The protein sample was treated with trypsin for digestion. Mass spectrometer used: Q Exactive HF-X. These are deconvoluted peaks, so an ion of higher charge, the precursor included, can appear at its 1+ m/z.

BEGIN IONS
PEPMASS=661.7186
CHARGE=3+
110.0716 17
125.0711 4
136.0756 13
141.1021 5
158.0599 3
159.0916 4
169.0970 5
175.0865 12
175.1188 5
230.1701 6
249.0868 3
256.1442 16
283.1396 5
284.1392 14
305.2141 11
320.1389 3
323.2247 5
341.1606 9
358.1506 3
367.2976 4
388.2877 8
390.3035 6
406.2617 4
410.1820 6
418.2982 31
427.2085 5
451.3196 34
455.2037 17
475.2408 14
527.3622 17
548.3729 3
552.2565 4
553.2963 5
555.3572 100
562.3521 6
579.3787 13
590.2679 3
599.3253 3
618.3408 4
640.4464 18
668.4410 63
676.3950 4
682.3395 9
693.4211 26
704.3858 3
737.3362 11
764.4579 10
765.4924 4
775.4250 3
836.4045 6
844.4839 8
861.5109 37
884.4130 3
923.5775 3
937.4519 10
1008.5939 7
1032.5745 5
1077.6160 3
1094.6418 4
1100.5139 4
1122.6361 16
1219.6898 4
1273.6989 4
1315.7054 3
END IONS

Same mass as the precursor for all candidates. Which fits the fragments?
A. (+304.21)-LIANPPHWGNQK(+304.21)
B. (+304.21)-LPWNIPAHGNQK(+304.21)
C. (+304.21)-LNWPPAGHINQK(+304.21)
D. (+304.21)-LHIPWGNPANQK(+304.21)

Answer: D

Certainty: secure, 99%
Peak identities:
451.3196  y(1)
579.3787  y(2)
693.4211  y(3)
764.4579  y(4)
861.5109  y(5)
1032.5745  y(7)
1315.7054  y(9)
418.2982  b(1)
555.3572  b(2)
668.4410  b(3)
765.4924  b(4)
1008.5939  b(6)
1122.6361  b(7)
1219.6898  b(8)
562.3521  y(2)-NH3
676.3950  y(3)-NH3
844.4839  y(5)-NH3
1273.6989  b(9)-NH3
390.3035  a(1)
527.3622  a(2)
640.4464  a(3)
1094.6418  a(7)
141.1021  internal-PA-CO
169.0970  internal-PA
256.1442  internal-PW-CO
283.1396  internal-NPA
284.1392  internal-PW
341.1606  internal-PWG
358.1506  internal-WGN
455.2037  internal-PWGN
552.2565  internal-PWGNP
110.0716  imm. H
159.0916  imm. W
305.2141  cleaved tag